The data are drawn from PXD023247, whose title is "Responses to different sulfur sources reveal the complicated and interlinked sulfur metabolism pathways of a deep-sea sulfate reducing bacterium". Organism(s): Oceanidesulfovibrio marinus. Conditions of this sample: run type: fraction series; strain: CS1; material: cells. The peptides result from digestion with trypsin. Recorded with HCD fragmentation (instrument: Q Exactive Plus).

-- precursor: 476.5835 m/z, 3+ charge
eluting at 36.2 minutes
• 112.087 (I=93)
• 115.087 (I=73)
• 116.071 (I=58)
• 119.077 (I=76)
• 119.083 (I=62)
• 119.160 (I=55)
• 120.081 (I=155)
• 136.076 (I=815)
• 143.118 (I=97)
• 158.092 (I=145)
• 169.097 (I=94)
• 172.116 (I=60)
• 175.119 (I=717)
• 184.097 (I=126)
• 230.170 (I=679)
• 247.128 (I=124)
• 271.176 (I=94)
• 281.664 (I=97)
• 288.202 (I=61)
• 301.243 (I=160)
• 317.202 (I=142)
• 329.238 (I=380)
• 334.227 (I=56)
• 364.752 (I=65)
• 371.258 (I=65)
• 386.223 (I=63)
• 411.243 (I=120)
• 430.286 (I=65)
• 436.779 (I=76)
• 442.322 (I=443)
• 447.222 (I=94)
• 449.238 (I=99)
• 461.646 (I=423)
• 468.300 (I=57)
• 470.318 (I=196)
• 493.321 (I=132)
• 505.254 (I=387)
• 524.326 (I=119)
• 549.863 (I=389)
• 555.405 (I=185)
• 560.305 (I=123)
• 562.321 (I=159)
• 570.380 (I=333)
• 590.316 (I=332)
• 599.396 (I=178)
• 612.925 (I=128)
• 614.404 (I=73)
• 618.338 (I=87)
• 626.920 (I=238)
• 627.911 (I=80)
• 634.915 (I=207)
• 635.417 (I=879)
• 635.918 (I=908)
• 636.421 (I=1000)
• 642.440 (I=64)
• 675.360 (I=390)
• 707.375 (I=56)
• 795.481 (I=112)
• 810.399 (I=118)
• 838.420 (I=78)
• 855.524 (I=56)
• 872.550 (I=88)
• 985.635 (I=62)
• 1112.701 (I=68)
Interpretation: [TMT6plex]-SC[Carbamidomethyl]IYGLGC[Carbamidomethyl]LR
ID confidence: 0.98
Formula: C58[13C]4H103N16[15N]O17S2
Error: +1.6 ppm
Explained intensity: 33%
Backbone bonds with an ion: 7 of 9
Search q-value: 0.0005
Observed mass: 1426.729 Da
Residues whose order the peaks leave open: C2-I3, G7-C8
Peak assignments:
y1	175.119
y2	288.202
y4	505.254
y5	618.338
y6	675.360
y7	838.420
b1	317.202
b3	590.316
b5	810.399
y1-17	158.092
y2-17	271.176
a2	449.238
a3	562.321
imm R-17	112.087
imm Y	136.076
cleaved tag	230.170